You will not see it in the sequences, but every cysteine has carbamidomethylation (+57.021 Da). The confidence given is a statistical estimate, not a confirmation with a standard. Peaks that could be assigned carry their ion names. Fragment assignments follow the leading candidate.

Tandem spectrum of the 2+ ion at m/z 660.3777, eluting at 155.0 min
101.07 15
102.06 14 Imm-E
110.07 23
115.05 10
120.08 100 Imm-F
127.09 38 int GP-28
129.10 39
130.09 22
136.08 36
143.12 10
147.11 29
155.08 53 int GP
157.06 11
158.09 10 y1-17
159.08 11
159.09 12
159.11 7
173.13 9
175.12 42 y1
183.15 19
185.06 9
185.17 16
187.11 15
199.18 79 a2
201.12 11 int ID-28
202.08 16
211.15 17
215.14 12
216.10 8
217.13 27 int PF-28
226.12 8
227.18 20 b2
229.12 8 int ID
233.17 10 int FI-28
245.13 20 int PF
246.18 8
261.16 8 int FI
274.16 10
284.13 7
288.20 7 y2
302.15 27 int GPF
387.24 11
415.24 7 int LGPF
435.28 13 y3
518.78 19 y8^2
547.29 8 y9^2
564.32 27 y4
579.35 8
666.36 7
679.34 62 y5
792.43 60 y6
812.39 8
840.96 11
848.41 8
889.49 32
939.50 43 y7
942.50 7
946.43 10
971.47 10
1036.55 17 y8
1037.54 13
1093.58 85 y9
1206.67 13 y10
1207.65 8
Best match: ILGPFIDEFLR
Assignment confidence: firm
Modifications: none | Molecular formula: C64H98N14O16 | Calculated monoisotopic mass: 1318.7285 Da | Mass error: +9.3 ppm | Explained intensity: 62% | Protein: Acyl-coenzyme A oxidase (PXP2, Q5AJD6) | Residues: 609-619 | Precursor neutral mass: 1318.741 Da | Termini: one end was not made by the enzyme

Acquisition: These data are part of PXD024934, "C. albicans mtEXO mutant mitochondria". Sampled organism(s): Candida albicans. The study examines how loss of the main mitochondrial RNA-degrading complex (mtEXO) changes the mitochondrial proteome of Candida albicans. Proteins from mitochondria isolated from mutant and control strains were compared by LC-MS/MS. Sample conditions: material: isolated mitochondria; extract: FASP trypsin digest. Protease for the digest: trypsin. These are HCD spectra acquired on LTQ Orbitrap Elite.